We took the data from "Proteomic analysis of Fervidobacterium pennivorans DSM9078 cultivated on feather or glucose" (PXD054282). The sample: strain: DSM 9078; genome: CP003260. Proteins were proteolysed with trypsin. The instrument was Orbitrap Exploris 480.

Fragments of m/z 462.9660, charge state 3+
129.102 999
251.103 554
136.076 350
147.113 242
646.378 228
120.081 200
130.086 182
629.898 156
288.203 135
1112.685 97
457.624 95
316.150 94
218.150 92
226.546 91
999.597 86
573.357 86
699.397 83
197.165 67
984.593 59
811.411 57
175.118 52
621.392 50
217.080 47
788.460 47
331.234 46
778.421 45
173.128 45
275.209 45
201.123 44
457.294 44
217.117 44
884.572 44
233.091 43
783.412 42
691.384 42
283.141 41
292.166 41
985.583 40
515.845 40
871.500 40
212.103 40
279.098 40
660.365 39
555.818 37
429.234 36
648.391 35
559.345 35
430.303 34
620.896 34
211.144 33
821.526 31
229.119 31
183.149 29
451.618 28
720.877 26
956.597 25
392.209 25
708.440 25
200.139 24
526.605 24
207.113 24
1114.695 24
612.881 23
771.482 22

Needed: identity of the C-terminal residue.
It is lysine (K).

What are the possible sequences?
KLDLLRPIYKK - secure

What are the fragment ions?
129.102 [y1-H2O]; 136.076 [immonium Y]; 147.113 [y1]; 130.086 [y1-NH3]; 629.898 [y10++]; 1112.685 [b9]; 573.357 [y9++]; 621.392 [y10-NH3++]; 275.209 [y2]; 457.294 [p-NH3+++]; 515.845 [y8++]; 620.896 [b10++]

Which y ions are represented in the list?
y1, y2, y8, y9 and y10.

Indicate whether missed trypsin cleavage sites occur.
The count is 2, after K1 and K10.